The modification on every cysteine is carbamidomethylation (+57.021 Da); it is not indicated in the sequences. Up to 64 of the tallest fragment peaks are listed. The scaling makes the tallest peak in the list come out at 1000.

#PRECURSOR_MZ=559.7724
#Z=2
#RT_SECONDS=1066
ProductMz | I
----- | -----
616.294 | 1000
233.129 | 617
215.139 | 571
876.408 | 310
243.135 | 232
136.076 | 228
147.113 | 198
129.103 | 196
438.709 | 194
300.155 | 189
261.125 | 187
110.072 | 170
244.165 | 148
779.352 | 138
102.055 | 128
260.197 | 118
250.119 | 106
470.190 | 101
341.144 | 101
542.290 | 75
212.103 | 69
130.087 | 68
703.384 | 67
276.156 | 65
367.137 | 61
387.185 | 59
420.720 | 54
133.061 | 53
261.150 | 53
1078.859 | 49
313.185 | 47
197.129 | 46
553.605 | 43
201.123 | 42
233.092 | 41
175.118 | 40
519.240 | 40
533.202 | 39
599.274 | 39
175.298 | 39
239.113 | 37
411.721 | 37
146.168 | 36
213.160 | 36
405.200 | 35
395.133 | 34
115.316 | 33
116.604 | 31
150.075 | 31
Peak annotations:
102.06	imm. E
129.10	y1-H2O
130.09	y1-NH3
136.08	imm. Y
147.11	y1
212.10	int. PN
215.14	a2
233.13	int. PY-CO
243.14	b2
261.13	int. PY
276.16	y2
341.14	int. PNE
387.19	y3-H2O
405.20	y3
438.71	y7^2
470.19	int. PNEE
519.24	y4
599.27	y5-NH3
616.29	y5
779.35	y6
876.41	y7
Sequences that fit:
1) LEPYPNEEK (0.99)
Mass error: +1.0 ppm
Explained intensity: 72%
Bond coverage: 7 of 8
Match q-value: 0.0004
Neutral mass: 1117.530 Da
Termini: one end was not made by the enzyme

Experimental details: Enzyme: trypsin. Instrument used: Q Exactive HF. Fragmentation used: HCD.